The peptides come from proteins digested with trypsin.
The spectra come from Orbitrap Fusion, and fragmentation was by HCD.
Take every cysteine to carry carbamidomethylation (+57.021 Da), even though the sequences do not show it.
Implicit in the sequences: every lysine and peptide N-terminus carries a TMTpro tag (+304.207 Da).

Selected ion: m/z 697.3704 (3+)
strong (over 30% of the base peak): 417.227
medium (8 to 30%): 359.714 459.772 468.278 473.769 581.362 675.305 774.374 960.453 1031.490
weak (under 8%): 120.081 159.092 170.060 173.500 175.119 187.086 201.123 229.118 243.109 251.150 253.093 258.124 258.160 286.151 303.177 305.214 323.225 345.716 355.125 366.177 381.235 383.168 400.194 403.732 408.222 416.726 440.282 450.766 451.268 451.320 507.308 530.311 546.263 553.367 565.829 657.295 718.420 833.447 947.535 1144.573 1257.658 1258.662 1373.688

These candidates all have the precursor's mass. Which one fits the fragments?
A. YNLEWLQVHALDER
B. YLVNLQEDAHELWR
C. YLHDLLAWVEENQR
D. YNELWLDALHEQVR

It is C, YLHDLLAWVEENQR. Number of matched b and y ions: 2 for A, 3 for B, 17 for C and 2 for D.

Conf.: high, 99%
Labelled peaks: 175.119 (y(1)), 303.177 (y(2)), 546.263 (y(4)), 675.305 (y(5)), 774.374 (y(6)), 960.453 (y(7)), 1031.490 (y(8)), 1144.573 (y(9)), 1257.658 (y(10)), 468.278 (b(1)), 581.362 (b(2)), 718.420 (b(3)), 359.714 (b(3)++), 833.447 (b(4)), 473.769 (b(5)++), 530.311 (b(6)++), 565.829 (b(7)++), 286.151 (y(2)-NH3), 400.194 (y(3)-NH3), 657.295 (y(5)-H2O), 408.222 (b(4)-H2O++), 440.282 (a(1)), 553.367 (a(2)), 201.123 (internal-DL-CO), 229.118 (internal-DL), 243.109 (internal-NQ), 251.150 (internal-LH), 253.093 (internal-HD), 258.124 (internal-AW), 366.177 (internal-LHD), 159.092 (immonium W), 305.214 (tag ion), 1258.662 (y(10) isotope)